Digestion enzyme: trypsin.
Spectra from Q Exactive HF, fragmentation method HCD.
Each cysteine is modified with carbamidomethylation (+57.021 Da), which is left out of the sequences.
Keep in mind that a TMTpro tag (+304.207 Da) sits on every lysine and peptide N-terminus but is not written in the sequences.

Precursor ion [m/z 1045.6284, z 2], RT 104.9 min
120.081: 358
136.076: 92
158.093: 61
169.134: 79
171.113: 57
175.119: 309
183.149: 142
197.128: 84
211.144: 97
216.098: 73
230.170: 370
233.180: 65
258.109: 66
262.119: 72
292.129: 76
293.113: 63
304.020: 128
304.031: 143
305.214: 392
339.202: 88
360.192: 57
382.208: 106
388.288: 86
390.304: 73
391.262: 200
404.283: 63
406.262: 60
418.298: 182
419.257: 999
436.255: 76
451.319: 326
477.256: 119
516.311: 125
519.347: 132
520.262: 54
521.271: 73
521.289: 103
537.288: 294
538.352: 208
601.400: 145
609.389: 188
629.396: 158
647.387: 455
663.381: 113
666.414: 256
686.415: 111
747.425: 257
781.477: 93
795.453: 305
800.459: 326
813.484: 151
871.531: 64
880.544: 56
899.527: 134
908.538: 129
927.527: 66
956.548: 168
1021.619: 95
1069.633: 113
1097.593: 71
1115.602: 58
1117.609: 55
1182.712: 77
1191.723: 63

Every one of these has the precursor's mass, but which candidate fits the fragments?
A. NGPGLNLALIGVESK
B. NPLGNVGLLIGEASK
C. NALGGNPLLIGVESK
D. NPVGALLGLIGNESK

(B)

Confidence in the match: confident
Fragment ions: 258.109 int GEA; 305.214 tag ion; 382.208 int PLGN; 391.262 a1; 419.257 b1; 451.319 y1; 516.311 b2; 538.352 y2; 601.400 a3; 609.389 y3; 629.396 b3; 686.415 b4; 795.453 y5; 800.459 b5; 871.531 a6; 899.527 b6; 908.538 y6; 956.548 b7; 1021.619 y7; 1069.633 b8; 1182.712 b9; 1191.723 y9